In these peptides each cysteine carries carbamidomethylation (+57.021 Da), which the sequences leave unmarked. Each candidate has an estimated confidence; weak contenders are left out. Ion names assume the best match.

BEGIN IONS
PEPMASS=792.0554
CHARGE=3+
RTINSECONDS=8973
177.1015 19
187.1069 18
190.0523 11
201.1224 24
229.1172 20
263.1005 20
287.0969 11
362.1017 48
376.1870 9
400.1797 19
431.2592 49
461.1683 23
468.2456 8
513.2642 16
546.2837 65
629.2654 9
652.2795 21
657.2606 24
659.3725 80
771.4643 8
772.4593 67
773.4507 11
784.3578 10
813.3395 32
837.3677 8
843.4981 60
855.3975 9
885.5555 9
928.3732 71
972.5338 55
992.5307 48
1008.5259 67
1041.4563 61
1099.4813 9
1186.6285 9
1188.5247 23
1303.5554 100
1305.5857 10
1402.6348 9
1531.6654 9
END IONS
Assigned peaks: 431.2592 [y4+] | 546.2837 [y5+ +D] | 659.3725 [y6+ +L] | 772.4593 [y7+ +I] | 843.4981 [y8+ +A] | 972.5338 [y9+ +E] | 1186.6285 [y11+ +DV] | 657.2606 [b6+] | 813.3395 [b8+ +GV] | 928.3732 [b9+ +D] | 1041.4563 [b10+ +L] | 1188.5247 [b11+ +F] | 1303.5554 [b12+ +D] | 652.2795 [b12++] | 1402.6348 [b13+ +V] | 1531.6654 [b14+ +E] | 177.1015 [a2+] | 629.2654 [a6+] | 201.1224 [int(DL-CO)] | 229.1172 [int(DL)] | 263.1005 [int(FD)] | 287.0969 [int(DGN)] | 376.1870 [int(DLF)] | 400.1797 [int(LDGN)]
Match: GFEDAHGVDLFDVEAILDGNIK, 99%
Mods: none
Elemental formula: C106H160N26O36
Theoretical neutral mass: 2373.1489 Da
Precursor mass error: -1.9 ppm
Measured neutral mass: 2373.144 Da
Residues the ladder does not order: G1-H6, G7-V8, G19-K22

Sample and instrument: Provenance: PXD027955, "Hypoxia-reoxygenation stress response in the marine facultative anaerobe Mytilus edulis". Source species: Mytilus edulis. Recorded for this sample: material: digestive gland mitochondria; extract: phosphoprotein enrichment; treatment: hypoxia-reoxygenation (10 min anoxia, 15 min reoxygenation). The digest was prepared with trypsin. Acquired on Q Exactive.